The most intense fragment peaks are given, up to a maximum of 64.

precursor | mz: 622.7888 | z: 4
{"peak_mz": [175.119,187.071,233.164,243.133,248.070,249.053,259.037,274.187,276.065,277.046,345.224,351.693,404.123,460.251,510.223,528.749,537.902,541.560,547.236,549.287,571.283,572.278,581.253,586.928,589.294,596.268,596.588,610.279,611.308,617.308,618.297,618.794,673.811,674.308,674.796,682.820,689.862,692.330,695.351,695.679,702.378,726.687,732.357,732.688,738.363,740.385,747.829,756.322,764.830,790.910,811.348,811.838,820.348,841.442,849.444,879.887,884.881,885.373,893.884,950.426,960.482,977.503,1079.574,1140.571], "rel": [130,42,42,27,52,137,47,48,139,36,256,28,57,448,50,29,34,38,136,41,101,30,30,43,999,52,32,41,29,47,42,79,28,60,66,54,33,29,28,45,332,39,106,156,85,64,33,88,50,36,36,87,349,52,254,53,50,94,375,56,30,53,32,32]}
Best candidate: DC[+57.0215]QLN[+0.9840]AHKDHQYQFLEDAVR 70%; alternatively DC[+57.0215]QLNAHKDHQ[+0.9840]YQFLEDAVR 25%
The doubt is over which residue is modified.
Taxon: Homo sapiens
Labelled peaks, taking the likeliest candidate: [(175.119, "y1"), (274.187, "y2"), (345.224, "y3"), (460.251, "y4"), (589.294, "y5"), (702.378, "y6"), (351.693, "y6++"), (849.444, "y7"), (977.503, "y8"), (1140.571, "y9"), (695.679, "y17+++"), (738.363, "y18+++"), (276.065, "b2"), (404.123, "b3"), (756.322, "b12++"), (820.348, "b13++"), (547.236, "b13+++"), (893.884, "b14++"), (950.426, "b15++"), (571.283, "y5-H2O"), (960.482, "y8-NH3"), (811.348, "b13-H2O++"), (811.838, "b13-NH3++"), (884.881, "b14-H2O++"), (885.373, "b14-NH3++"), (248.070, "a2"), (187.071, "int N[+0.9840]A"), (243.133, "int LE")]

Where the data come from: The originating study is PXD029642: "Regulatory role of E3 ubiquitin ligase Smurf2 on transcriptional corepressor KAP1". Derived from Homo sapiens. HEK293T cells co-transfected (PEI); NP-40 lysis; anti-FLAG (or anti-MYC) immunoprecipitation; urea elution; LC-MS/MS on Q Exactive; Proteome Discoverer searches including GlyGly (ubiquitin remnant) and phospho modifications. The sample: strain: HEK293T; material: cells; genotype: FLAG-KAP1 overexpression. Digestion enzyme: trypsin. Setup: Q Exactive, HCD.